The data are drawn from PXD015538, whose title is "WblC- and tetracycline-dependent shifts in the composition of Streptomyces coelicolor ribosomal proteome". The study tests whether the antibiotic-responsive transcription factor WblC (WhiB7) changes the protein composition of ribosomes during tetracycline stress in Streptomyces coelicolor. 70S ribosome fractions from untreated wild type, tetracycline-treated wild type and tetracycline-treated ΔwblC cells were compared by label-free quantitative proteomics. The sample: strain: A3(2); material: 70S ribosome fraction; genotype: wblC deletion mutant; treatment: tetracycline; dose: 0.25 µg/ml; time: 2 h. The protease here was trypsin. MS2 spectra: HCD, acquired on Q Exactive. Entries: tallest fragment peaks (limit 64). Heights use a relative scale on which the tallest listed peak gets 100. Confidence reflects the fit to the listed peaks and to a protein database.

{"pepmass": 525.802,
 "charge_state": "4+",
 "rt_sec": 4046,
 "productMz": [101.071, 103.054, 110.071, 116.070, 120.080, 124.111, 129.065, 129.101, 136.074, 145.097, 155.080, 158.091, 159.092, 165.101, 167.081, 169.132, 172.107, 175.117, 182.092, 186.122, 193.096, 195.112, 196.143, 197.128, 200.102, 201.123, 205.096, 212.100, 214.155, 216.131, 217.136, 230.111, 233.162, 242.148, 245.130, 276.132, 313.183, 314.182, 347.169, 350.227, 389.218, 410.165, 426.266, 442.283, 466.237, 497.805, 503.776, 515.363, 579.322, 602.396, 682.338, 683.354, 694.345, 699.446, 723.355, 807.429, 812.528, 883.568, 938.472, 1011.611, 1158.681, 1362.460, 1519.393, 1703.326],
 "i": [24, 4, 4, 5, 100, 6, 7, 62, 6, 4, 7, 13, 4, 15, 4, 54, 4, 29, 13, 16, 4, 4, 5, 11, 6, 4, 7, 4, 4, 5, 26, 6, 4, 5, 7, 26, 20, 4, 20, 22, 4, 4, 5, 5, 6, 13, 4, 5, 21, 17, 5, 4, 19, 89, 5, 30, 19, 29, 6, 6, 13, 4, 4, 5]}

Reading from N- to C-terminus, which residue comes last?
Arginine, i.e. R.

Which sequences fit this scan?
GKQSQTAQLFQALPSKLVR, very high, 99%

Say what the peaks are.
{"175.117": "y(1)", "515.363": "y(4)", "602.396": "y(5)", "699.446": "y(6)", "350.227": "y(6)(2+)", "812.528": "y(7)", "883.568": "y(8)", "442.283": "y(8)(2+)", "1011.611": "y(9)", "1158.681": "y(10)", "186.122": "b(2)", "314.182": "b(3)", "158.091": "y(1)-17", "497.805": "y(9)-17(2+)", "172.107": "internal AQ-28", "200.102": "internal AQ", "212.100": "internal QT-18", "214.155": "internal QL-28", "216.131": "internal SK", "230.111": "internal QT", "242.148": "internal QL", "276.132": "internal FQ", "313.183": "internal AQL", "347.169": "internal FQA", "389.218": "internal QLF", "426.266": "internal LPSK", "101.071": "imm(Q)", "120.080": "imm(F)"}
Another precursor seems to contribute: LMLDIAGYR/2 at m/z 526.28, with b(2) 245.130, y(4) 466.237, y(5) 579.322, y(6) 694.345, y(7) 807.429, y(8) 938.472